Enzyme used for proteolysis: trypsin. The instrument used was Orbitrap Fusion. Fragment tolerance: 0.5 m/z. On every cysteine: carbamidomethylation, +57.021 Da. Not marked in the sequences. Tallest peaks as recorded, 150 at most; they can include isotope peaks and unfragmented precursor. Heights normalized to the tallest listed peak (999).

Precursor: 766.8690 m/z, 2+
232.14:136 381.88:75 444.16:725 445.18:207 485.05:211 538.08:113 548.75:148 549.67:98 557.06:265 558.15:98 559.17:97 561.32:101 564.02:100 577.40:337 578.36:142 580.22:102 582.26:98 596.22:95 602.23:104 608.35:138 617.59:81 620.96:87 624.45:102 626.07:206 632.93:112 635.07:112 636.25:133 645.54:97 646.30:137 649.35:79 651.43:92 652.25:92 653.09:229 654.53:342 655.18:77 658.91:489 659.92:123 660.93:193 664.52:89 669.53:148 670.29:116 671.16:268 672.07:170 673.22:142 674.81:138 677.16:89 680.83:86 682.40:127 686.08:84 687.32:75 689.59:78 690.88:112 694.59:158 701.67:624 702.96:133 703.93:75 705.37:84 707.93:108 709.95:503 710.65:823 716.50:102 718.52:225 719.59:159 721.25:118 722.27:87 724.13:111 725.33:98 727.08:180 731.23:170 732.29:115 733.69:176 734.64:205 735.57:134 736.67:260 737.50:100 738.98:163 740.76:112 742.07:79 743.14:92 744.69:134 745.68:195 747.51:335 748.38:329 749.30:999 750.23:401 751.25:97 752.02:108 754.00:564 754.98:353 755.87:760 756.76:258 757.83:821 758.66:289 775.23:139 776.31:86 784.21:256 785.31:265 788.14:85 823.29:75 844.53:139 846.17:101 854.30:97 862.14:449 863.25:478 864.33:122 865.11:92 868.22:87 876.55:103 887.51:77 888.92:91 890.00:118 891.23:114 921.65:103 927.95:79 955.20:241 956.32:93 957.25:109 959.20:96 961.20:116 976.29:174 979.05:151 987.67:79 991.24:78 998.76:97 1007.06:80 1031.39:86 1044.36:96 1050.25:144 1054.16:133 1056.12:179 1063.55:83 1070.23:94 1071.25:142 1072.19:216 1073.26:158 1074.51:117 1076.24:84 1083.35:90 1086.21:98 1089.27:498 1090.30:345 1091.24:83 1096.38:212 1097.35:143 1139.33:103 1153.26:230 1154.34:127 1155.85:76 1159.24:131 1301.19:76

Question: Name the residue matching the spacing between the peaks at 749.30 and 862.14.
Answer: Between the peaks lies a gap of 112.84, matching leucine or isoleucine (L/I), for which the residue mass is 113.08.

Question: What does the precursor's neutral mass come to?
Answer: Take the m/z, subtract 1.00728, multiply what remains by 2, and you get 1531.723 Da.

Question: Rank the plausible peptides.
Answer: {"TDYGPSQLNLPDGR": "99%"}

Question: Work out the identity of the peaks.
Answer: 232.14 (y2), 444.16 (y4), 445.18 (y4 iso1), 557.06 (y5), 558.15 (y5 iso1), 577.40 (y11^2+), 620.96 (b6), 658.91 (y12^2+), 671.16 (y6), 749.30 (b7), 750.23 (b7 iso1), 757.83 (parent-H2O^2+), 784.21 (y7), 862.14 (b8), 959.20 (b9-NH3), 976.29 (b9), 1089.27 (b10), 1090.30 (b10 iso1), 1096.38 (y10), 1097.35 (y10 iso1), 1301.19 (b12)

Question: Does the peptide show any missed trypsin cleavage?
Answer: There are none.

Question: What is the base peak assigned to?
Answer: m/z 749.30 is due to b7, that is, the first 7 residues (TDYGPSQ), charge 1+.

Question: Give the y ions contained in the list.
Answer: y2, y4, y5, y6, y7, y10, y11 and y12.

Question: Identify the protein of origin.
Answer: Galactose oxidase (KP509_36G004100, A0A8T2QA29), residues 58 to 71.